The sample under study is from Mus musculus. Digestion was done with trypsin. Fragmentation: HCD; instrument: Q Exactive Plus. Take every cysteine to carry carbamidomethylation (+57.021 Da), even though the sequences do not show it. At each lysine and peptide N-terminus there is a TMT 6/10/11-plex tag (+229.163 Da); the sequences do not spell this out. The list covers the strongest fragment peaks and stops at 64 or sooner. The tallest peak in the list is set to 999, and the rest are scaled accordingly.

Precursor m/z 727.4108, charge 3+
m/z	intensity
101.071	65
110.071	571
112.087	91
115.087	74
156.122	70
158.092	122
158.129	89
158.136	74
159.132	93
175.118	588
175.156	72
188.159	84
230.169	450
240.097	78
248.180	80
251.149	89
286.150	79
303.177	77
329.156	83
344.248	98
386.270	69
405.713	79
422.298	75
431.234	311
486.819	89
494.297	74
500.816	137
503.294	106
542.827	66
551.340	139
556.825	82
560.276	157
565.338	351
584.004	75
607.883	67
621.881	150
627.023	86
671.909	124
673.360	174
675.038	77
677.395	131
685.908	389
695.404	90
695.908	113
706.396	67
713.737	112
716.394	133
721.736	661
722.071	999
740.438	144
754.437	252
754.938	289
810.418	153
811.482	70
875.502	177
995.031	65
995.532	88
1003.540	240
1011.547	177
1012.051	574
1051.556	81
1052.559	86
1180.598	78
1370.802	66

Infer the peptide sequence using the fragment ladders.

The precursor m/z of 727.4108 at charge 3+ translates to a neutral mass of 2179.211 Da.

y series, C-terminal residue first, counted from water plus a proton (19.018):
y1 175.118: +156.100 = R
y2 303.177: +128.059 = Q
y3 431.234: +128.057 = Q
y4 560.276: +129.042 = E
y5 673.360: +113.084 = L/I
y6 810.418: +137.058 = H
y8 1051.556: +241.138 = a gap that may be L/I + Q (this step gives no order)
y9 1180.598: +129.042 = E
From: last y ion; to: whole peptide (MH+); difference: 999.62 = a gap, not read here

The b series is read from the N-terminus and starts from a proton (1.007):
b1 386.270: +385.263 = R with the terminal +229.16
b 1370.802: +984.532 = a gap, not read here

The complement of y 1180.598 lies 614.36 from b 386.270: a gap, not read here

So far the sequence reads R(614.36 Da)E(241.138 Da)HLEQQR, with masses in place of the unread parts. Mass does not tell L from I, so L stands for either.

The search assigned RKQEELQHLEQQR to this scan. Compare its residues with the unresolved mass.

K[TMT6plex]QE weighs 614.359, for the gap of 614.36.
LQ weighs 241.143, for the gap of 241.138.
Calculated mass 2179.223 Da; observed 2179.211 Da.

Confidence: 0.99
Assigned peaks:
parent-NH3+++ isotope	722.071
parent-NH3+++	721.736
y1	175.118
immonium H	110.071
cleaved tag	230.169
b7++	685.908
b5++	565.338
y3	431.234
b8++ isotope	754.938
b8++	754.437
b10++	875.502
y5	673.360
y4	560.276
y6	810.418
b6++	621.881
b4++	500.816
b7-NH3++	677.395
y1-NH3	158.092
immonium R-NH3	112.087
HL internal	251.149
y8 isotope	1052.559
b5-NH3++	556.825
y8	1051.556
y2-NH3	286.150
y6++	405.713
y9	1180.598
y2	303.177
b1	386.270
b7	1370.802
immonium Q	101.071